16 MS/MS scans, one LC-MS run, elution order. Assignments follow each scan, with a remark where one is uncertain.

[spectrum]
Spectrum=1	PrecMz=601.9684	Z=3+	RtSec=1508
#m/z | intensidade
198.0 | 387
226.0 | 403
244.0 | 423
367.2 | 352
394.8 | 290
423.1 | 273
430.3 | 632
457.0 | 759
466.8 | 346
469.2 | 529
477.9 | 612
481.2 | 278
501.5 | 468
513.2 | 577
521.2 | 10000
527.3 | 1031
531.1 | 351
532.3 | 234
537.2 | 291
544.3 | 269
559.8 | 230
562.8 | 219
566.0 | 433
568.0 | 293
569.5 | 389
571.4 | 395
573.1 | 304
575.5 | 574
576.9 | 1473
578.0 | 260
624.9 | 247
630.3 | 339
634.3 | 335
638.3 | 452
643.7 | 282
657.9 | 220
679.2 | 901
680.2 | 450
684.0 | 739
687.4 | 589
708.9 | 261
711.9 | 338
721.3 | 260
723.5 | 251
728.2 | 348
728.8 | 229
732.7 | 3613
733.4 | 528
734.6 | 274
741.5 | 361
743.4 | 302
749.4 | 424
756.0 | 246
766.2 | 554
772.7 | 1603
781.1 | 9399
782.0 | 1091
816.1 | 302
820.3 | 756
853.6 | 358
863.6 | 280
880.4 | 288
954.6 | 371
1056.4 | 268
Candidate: QDPPS(+27.99)VVVTSHQAPGEK
Estimated confidence: 85%
Also possible: other, 15%
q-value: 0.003 | Organism: Homo sapiens
Peaks accounted for: b2 = 244.0, y4 = 430.3, y9^2 = 477.9, y15^3 = 521.2, y10^2 = 527.3, y11^2 = 576.9, b13-H2O^2 or b13-NH3^2 = 679.2, y13^2 = 684.0, y14^2 = 732.7, y15^2 = 781.1, y8 = 853.6, y9 = 954.6

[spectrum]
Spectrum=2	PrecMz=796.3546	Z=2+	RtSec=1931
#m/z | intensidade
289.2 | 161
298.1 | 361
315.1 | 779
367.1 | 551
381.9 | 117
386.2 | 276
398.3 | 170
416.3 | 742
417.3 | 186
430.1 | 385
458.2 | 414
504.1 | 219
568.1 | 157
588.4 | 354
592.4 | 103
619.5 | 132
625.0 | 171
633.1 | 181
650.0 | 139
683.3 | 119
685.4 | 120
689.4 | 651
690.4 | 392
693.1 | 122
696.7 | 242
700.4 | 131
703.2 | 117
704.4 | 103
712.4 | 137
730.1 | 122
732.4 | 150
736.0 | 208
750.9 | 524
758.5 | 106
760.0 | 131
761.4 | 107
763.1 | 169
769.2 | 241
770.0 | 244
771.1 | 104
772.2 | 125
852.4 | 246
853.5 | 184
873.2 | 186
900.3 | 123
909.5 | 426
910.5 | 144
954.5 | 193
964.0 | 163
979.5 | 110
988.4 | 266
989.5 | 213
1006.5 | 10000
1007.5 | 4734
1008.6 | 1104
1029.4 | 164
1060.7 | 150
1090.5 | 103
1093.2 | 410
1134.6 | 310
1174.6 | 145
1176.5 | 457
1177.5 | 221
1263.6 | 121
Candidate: C(+39.99)GPC(+57.02)KPGYTGDQIR
Estimated confidence: 70%
Also possible: other, 30%
Peaks accounted for: b3 = 298.1, y3 = 416.3, y3+i = 417.3, a4 = 430.1, b4 = 458.2, y5 = 588.4, y6 = 689.4, y7 = 852.4, y8 = 909.5, y8+i = 910.5, y9 = 1006.5, y9+i = 1007.5, y10 = 1134.6, b11 = 1176.5, b11+i = 1177.5

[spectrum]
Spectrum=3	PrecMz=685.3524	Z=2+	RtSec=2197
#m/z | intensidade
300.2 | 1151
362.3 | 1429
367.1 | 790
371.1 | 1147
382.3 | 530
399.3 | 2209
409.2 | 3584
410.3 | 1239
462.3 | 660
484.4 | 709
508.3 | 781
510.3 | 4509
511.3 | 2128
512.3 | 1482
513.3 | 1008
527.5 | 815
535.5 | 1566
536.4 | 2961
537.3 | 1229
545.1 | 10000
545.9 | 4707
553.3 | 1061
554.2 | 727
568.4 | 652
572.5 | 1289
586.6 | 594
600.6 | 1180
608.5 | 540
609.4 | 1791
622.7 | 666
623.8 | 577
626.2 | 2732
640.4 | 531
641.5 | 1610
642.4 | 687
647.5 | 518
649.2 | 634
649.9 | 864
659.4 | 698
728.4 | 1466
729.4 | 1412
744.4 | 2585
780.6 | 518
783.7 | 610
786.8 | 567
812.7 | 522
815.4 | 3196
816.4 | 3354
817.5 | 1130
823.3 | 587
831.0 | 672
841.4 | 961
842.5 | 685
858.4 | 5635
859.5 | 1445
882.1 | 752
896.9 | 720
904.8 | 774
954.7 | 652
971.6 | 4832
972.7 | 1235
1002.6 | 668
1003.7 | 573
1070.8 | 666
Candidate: SPDVINGS(+27.99)PISQK
Estimated confidence: 70%
Also possible: other, 30%
Peaks accounted for: b3 = 300.2, y3 = 362.3, a4 = 371.1, b4 = 399.3, a5 = 484.4, y5 = 572.5, b6-H2O = 608.5, b6-NH3 = 609.4, b6 = 626.2, y7 = 744.4, y8-NH3 = 841.4, y8 = 858.4, y8+i = 859.5, y9 = 971.6, y9+i = 972.7, y10 = 1070.8

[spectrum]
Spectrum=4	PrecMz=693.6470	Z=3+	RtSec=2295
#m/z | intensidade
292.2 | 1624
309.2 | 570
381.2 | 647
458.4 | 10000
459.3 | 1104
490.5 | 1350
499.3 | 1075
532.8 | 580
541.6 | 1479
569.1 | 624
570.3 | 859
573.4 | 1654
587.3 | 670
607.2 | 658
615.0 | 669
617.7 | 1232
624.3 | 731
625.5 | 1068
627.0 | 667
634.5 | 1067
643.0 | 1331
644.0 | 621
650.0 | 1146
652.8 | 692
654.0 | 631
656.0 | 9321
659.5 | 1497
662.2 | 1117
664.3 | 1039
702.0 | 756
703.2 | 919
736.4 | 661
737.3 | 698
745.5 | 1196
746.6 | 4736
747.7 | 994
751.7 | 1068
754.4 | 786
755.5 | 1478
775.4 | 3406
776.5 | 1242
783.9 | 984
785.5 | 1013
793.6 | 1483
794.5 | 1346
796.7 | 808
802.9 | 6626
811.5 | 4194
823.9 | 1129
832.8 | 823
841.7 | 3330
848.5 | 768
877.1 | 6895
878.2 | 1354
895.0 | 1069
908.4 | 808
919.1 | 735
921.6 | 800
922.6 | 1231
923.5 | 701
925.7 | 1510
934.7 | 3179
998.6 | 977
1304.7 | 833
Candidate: NPDADKGPW(+15.99)C(+57.02)FTTDPSVR
Estimated confidence: 70%
Also possible: other, 30%
Peaks accounted for: b3-H2O = 309.2, b4-NH3 = 381.2, y4 = 458.4, y4+i = 459.3, b9-H2O^2 = 490.5, b9^2 = 499.3, y9-H2O^2 = 532.8, b10-H2O^2 = 570.3, y5 = 573.4, b6-NH3 = 624.3, y10^2 = 643.0, b11^2 = 652.8, y17^3 = 656.0, b12^2 = 703.2, y7 = 775.4, y7+i = 776.5, y13^2 = 783.9, b14^2 = 811.5, y14^2 = 841.7, y15^2 = 877.1, y8 = 922.6, y8+i = 923.5, y16^2 = 934.7, b11 = 1304.7

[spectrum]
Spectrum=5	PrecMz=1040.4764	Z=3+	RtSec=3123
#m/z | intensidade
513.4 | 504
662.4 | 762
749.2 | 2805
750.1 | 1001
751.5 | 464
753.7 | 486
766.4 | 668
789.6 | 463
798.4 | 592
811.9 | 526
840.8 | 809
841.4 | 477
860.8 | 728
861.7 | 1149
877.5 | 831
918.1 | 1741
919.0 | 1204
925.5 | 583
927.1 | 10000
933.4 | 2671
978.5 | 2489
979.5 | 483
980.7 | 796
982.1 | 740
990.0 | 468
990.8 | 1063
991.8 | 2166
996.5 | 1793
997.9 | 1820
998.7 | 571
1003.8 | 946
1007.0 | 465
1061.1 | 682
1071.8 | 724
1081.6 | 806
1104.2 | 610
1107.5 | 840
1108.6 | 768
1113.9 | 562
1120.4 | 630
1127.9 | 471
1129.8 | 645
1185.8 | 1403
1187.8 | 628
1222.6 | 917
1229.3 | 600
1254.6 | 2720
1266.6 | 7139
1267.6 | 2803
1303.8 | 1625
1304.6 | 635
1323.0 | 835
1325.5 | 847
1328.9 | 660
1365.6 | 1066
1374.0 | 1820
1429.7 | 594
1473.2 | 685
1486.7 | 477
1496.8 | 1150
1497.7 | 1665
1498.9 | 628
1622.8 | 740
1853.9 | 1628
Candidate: RSVAVYGQYGGQPC(+57.02)VGN(+0.98)AFETQSC(+57.02)EPTR
Estimated confidence: 75%
Also possible: other, 25%
Peaks accounted for: b5 = 513.4, y5 = 662.4, y6 = 749.2, y6+i = 750.1, b15^2 = 811.9, b16^2 = 840.8, b8 = 861.7, y7 = 877.5, y16^2 = 927.1, b18^2 = 933.4, y8 = 978.5, y8+i = 979.5, y17^2 = 991.8, b19^2 = 1007.0, b20^2 = 1071.8, b10 = 1081.6, y9 = 1107.5, y22^2 = 1222.6, y10 = 1254.6, b12 = 1266.6, b12+i = 1267.6, y11 = 1325.5, b25^2 = 1374.0, y26-H2O^2 = 1429.7, y13 = 1497.7, b15 = 1622.8, y16 = 1853.9

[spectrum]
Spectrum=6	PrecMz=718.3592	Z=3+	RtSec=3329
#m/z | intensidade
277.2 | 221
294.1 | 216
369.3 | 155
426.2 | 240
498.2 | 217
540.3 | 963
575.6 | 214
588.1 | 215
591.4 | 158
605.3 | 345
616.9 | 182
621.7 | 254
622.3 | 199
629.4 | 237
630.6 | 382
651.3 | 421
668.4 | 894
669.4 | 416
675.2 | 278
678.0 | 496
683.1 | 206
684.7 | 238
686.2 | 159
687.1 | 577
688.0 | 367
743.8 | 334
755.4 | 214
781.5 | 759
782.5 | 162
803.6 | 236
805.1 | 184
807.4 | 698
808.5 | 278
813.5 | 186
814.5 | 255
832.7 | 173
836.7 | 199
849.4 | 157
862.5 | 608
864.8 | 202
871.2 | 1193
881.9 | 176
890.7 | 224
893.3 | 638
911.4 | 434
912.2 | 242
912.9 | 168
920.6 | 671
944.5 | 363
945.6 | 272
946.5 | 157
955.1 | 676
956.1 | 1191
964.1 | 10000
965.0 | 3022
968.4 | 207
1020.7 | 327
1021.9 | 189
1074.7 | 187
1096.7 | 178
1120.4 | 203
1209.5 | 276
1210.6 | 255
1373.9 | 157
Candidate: LISVDTEHSNIYLQNGPD(-18.01)R
Estimated confidence: 85%
Also possible: other, 15%
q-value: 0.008 | Organism: Homo sapiens
Peaks accounted for: y4 = 426.2, y5 = 540.3, b11^2 = 605.3, b6 = 629.4, y6-NH3 = 651.3, y6 = 668.4, y6+i = 669.4, b12^2 = 687.1, y7 = 781.5, y7+i = 782.5, b14^2 = 807.4, b15^2 = 864.8, y15^2 = 871.2, b16^2 = 893.3, y16^2 = 920.6, y8 = 944.5, y8+i = 945.6, y17^2 = 964.1, y18^2 = 1020.7, b11 = 1209.5, b11+i = 1210.6

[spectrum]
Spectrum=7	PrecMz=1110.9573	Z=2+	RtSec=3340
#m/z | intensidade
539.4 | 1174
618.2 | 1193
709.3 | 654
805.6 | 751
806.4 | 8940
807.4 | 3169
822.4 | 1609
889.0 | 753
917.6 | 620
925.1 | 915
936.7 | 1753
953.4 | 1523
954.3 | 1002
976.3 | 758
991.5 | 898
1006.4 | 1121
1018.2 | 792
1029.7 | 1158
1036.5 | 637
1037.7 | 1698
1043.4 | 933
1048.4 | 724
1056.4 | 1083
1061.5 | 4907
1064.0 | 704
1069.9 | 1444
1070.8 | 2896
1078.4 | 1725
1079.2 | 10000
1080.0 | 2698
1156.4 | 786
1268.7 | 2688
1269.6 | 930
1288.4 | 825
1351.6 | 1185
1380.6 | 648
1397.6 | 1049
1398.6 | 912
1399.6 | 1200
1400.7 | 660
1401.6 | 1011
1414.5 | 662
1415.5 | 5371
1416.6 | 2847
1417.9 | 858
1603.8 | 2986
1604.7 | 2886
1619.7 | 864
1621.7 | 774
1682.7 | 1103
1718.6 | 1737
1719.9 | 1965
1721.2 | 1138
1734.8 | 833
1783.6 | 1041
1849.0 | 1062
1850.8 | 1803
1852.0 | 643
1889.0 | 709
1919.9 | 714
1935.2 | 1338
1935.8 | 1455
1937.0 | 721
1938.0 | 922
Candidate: M(+15.99)HSMN(+0.98)GFMYGNQPGLTMC(+57.02)K
Estimated confidence: 70%
Also possible: MHSM(+15.99)N(+0.98)GFMYGNQPGLTMC(+57.02)K, 20%
The peaks do not settle the modification site.
Organism: Homo sapiens
Peaks accounted for (best match): y4 = 539.4, b5 = 618.2, y6 = 709.3, y7 = 806.4, y7+i = 807.4, b7 = 822.4, y8-NH3 = 917.6, b8 = 953.4, b8+i = 954.3, y9 = 1048.4, b10-NH3 = 1156.4, y11 = 1268.7, y11+i = 1269.6, y12 = 1399.6, y12+i = 1400.7, b12 = 1415.5, b12+i = 1416.6, y14 = 1603.8, y14+i = 1604.7, b15 = 1682.7, y15 = 1718.6, b16 = 1783.6, y17-NH3 = 1919.9

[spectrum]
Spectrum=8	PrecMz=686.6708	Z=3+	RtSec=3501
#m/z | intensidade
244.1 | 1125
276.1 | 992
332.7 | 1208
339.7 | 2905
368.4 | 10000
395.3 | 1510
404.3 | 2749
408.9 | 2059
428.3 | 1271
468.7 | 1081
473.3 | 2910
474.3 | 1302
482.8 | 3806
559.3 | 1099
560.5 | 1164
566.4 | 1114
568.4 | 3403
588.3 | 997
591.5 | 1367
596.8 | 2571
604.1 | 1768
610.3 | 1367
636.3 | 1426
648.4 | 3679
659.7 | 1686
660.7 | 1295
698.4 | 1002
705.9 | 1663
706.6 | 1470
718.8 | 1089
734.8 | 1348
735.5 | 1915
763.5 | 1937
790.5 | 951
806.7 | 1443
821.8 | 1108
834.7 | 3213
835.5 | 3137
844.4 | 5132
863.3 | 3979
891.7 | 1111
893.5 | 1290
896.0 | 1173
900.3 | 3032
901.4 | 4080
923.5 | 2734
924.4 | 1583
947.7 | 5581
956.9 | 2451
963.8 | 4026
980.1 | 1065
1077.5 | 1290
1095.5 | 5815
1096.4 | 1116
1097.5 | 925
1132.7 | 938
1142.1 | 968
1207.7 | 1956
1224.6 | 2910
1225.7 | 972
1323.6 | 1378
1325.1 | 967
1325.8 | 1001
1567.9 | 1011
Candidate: (+27.99)-QLKEHAVEGDC(+57.02)DFQLLK
Estimated confidence: 70%
Also possible: other, 30%
Peaks accounted for: b5^2 = 332.7, b6^2 = 368.4, b8-H2O^2 = 473.3, b10^2 = 568.4, y5 or b11^2 = 648.4, b12^2 = 705.9, b6 = 735.5, y6 = 763.5, b14-H2O^2 or b7 = 834.7, b15^2 = 900.3, y7 = 923.5, y7+i = 924.4, b16-H2O^2 = 947.7, b16^2 = 956.9, y9-H2O = 1077.5, y9 = 1095.5, y9+i = 1096.4, y10 = 1224.6, y10+i = 1225.7, y11 = 1323.6

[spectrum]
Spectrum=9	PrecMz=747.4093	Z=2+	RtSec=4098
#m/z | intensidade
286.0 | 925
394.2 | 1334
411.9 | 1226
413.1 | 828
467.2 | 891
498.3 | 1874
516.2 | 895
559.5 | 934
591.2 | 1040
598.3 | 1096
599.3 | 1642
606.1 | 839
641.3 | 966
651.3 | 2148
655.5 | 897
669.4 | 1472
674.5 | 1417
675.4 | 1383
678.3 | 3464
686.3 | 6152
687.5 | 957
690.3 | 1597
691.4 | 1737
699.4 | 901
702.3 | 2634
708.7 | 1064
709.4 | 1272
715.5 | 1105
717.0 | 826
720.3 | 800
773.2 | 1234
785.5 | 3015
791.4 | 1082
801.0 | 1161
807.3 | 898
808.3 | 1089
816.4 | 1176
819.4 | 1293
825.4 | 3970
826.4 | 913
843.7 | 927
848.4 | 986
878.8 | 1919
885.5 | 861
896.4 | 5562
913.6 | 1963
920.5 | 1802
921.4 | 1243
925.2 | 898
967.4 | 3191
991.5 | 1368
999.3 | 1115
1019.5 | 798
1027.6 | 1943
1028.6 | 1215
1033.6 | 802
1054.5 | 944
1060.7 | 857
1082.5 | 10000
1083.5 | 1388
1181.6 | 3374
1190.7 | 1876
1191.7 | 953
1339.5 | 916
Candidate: (+27.99)-KFYNQVSTPLLR
Estimated confidence: 75%
Also possible: other, 25%
Peaks accounted for: b3 = 467.2, y4 = 498.3, y5 = 599.3, y6-NH3 or y11^2 = 669.4, y6 = 686.3, y6+i = 687.5, b5-H2O = 691.4, b5 = 709.4, y7 = 785.5, b6-NH3 = 791.4, b6 = 808.3, y8 = 913.6, y9 = 1027.6, y9+i = 1028.6, y10 = 1190.7, y10+i = 1191.7

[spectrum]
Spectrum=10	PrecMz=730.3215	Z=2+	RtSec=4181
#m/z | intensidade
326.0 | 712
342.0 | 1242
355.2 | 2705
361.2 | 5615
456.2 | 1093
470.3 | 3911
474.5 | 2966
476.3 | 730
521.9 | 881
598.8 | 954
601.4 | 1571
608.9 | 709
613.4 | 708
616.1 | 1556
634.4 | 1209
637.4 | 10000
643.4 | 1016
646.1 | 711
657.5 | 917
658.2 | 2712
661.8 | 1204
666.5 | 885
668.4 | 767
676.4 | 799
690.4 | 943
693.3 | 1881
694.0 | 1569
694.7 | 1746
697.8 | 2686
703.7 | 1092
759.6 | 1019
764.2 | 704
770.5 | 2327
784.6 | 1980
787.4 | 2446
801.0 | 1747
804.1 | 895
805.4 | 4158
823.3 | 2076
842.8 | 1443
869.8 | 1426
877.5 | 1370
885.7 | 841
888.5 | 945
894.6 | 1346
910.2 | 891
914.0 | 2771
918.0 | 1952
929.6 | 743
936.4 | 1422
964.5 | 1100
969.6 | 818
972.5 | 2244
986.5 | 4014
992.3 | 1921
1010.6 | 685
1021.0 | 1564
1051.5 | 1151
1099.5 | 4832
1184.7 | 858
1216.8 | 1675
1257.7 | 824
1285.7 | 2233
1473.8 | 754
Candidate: (+27.99)-QSEDSTFYLGER
Estimated confidence: 85%
Also possible: other, 15%
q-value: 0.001 | Organism: Homo sapiens
Peaks accounted for: b3-H2O = 355.2, y3 = 361.2, b4-H2O = 470.3, y4 = 474.5, y10^2 = 608.9, y5 = 637.4, b6-H2O = 658.2, b6 = 676.4, y6 = 784.6, b7-H2O = 805.4, b7 = 823.3, y7 = 885.7, y8 = 972.5, b8 = 986.5, b9 = 1099.5, y10 = 1216.8, b11 or y11-H2O = 1285.7

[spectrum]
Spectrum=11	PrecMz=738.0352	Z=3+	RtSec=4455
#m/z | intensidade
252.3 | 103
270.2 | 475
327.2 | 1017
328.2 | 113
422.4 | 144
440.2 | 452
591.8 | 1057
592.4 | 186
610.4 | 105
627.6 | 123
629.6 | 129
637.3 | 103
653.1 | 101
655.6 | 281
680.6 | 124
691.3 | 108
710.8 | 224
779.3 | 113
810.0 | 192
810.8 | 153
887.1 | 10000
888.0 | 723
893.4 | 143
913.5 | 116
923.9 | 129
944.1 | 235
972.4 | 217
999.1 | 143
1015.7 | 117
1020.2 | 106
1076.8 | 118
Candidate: (+27.99)-QLGLPGPPDVPDHAAYHPFR
Estimated confidence: 40%
Also possible: other, 60%
Peaks accounted for: b2 = 270.2, b3 = 327.2, b4 = 440.2, y16^3 = 591.8, y11^2 = 655.6, y16^2 = 887.1, y18^2 = 972.4

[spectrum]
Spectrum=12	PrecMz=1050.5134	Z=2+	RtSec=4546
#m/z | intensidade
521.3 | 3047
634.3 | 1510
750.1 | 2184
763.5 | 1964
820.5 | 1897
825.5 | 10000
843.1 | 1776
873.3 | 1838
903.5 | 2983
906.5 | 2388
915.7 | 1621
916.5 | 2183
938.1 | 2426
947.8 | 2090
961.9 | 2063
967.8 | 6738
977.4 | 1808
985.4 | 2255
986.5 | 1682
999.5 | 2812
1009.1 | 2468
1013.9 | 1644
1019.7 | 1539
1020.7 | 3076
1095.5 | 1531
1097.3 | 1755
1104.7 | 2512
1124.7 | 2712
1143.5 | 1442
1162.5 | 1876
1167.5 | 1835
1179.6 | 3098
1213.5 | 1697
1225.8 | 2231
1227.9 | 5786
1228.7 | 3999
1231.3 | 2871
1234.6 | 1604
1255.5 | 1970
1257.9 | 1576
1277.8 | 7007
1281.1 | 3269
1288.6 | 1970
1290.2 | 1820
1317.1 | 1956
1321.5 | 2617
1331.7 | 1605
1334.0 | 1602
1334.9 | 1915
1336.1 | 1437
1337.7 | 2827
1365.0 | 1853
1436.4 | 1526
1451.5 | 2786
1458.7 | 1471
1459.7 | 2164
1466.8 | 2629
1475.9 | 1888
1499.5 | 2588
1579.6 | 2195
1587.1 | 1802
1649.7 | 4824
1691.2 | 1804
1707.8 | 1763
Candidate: (+27.99)-NHLQLEGLFFTNGEHTSK
Estimated confidence: 80%
Also possible: other, 20%
Peaks accounted for: b4 = 521.3, b5 = 634.3, b6 = 763.5, b7 = 820.5, y8 = 873.3, b8-NH3 = 916.5, y9 = 1020.7, y10 = 1167.5, b10 = 1227.9, b10+i = 1228.7, y12 = 1337.7, y13 = 1466.8, y14 = 1579.6, y15 = 1707.8

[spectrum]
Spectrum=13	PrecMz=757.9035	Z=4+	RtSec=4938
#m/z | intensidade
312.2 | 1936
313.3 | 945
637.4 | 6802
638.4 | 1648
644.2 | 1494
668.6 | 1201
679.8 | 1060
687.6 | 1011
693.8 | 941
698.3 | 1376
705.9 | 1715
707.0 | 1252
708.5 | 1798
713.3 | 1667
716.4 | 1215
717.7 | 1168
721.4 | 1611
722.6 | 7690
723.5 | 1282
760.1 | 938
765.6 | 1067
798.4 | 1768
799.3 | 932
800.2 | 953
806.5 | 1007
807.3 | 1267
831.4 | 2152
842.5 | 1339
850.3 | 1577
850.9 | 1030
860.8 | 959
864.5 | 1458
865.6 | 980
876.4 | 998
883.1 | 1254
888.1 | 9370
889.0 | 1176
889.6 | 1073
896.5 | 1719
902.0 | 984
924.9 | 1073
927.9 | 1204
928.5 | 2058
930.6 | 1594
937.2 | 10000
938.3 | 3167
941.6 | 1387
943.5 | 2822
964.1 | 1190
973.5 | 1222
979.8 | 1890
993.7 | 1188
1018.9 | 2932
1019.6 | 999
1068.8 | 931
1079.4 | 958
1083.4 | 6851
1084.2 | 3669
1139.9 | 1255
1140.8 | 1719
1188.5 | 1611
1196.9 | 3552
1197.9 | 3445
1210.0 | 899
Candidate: unidentified

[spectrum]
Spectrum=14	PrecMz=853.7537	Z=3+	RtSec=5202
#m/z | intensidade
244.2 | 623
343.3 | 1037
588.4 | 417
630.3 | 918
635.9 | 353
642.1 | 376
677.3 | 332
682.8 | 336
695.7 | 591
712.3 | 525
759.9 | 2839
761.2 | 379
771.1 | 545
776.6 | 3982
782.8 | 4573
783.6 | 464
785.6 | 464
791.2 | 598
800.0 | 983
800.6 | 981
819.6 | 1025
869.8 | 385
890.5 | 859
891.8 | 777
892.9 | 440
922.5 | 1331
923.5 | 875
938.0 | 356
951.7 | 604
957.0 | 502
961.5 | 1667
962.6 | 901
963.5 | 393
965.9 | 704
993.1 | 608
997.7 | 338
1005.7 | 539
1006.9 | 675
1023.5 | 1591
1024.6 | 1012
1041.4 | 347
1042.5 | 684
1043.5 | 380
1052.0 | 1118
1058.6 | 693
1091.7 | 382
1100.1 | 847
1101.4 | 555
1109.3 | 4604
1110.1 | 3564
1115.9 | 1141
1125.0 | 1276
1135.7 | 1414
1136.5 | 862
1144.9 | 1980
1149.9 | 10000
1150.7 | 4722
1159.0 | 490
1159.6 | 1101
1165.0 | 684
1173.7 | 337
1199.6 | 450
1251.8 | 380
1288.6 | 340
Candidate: (+27.99)-SVPPSASHVAPTETFTYEWTVPK
Estimated confidence: 70%
Also possible: S(+27.99)VPPSASHVAPTETFTYEWTVPK, 10%; other, 20%
The peaks do not settle the modification site.
Peaks accounted for (best match): y2 = 244.2, y3 = 343.3, y5 = 630.3, b15-H2O^2 = 759.9, y21^3 = 782.8, y13^2 = 800.0, b16^2 = 819.6, b9 = 890.5, y7 = 922.5, y7+i = 923.5, b10 = 961.5, b10+i = 962.6, y8 = 1023.5, y8+i = 1024.6, b11 = 1058.6, b20-H2O^2 = 1100.1, b20^2 = 1109.3, y20^2 = 1125.0, b21-H2O^2 = 1149.9, b12 = 1159.6, b13 = 1288.6

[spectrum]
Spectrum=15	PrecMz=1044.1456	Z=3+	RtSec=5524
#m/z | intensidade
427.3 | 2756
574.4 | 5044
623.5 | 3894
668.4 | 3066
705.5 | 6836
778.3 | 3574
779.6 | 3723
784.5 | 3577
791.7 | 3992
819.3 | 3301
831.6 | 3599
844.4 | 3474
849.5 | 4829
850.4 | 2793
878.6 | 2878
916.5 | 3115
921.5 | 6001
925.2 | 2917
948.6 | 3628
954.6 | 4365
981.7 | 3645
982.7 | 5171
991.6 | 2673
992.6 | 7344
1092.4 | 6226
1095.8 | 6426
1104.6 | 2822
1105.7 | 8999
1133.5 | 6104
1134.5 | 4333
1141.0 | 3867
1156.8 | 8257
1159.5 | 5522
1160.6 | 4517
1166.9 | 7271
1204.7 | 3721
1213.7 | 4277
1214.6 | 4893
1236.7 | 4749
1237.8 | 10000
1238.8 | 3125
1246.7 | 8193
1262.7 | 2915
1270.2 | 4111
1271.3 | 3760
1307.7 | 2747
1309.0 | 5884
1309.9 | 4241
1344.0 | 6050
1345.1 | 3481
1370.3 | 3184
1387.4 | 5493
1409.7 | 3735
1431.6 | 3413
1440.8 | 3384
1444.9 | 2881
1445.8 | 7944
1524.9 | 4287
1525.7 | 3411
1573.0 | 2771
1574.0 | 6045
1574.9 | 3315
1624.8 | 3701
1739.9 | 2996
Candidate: (+27.99)-ELSSFIDKGQELC(+57.02)ADYSENTFTEYKK
Estimated confidence: 80%
Also possible: ELS(+27.99)SFIDKGQELC(+57.02)ADYSENTFTEYKK, 5%; other, 15%
The peaks do not settle the modification site.
Organism: Homo sapiens
Peaks accounted for (best match): b4-H2O = 427.3, y5 = 668.4, b6 or y11^2 = 705.5, y14^2 = 878.6, y7 = 916.5, y23^3 = 925.2, b8 = 948.6, y18^2 = 1092.4, b10 = 1133.5, b10+i = 1134.5, y9 = 1159.5, y9+i = 1160.6, y20^2 = 1213.7, y10 = 1246.7, b11 = 1262.7, y21^2 = 1270.2, y22^2 = 1344.0, y23^2 = 1387.4, y11 = 1409.7, y12 = 1524.9, y12+i = 1525.7

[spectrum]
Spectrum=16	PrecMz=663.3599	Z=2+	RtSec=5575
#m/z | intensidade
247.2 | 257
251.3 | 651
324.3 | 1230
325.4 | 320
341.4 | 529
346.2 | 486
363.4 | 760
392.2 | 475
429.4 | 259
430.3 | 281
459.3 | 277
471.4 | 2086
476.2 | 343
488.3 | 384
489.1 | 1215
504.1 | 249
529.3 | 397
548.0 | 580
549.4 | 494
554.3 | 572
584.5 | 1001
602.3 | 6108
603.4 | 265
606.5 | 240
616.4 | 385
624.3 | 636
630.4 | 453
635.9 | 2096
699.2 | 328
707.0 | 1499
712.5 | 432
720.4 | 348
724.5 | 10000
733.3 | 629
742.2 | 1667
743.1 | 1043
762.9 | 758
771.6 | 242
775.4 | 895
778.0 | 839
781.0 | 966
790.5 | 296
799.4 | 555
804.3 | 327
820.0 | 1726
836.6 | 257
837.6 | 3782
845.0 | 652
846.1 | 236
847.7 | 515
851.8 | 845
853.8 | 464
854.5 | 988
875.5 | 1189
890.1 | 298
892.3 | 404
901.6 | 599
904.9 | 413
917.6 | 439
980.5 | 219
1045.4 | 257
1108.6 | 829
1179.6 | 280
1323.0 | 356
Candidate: (+27.99)-DPTFIPAPIQAK
Estimated confidence: 85%
Also possible: other, 15%
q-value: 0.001 | Organism: Homo sapiens
Peaks accounted for: b3-H2O = 324.3, y3 = 346.2, y4 = 459.3, b4-H2O = 471.4, b4 = 489.1, b5 = 602.3, b5+i = 603.4, y7 = 724.5, y8 = 837.6, b9 = 980.5, b10 = 1108.6, b11 = 1179.6

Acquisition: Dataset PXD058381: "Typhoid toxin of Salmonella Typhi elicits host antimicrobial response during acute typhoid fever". The material is from Homo sapiens. Plasma proteomics of human participants challenged with wild-type toxigenic or toxin-negative Salmonella Typhi, compared with uninfected baseline samples. The study asks which host proteins are released in response to typhoid toxin during bacteraemia. The sample: material: blood plasma, immunodepleted of 14 abundant proteins. Digestion of the proteins employed trypsin. Recorded with CID fragmentation (instrument: LTQ Orbitrap Elite). Fragment tolerance: 0.5 m/z.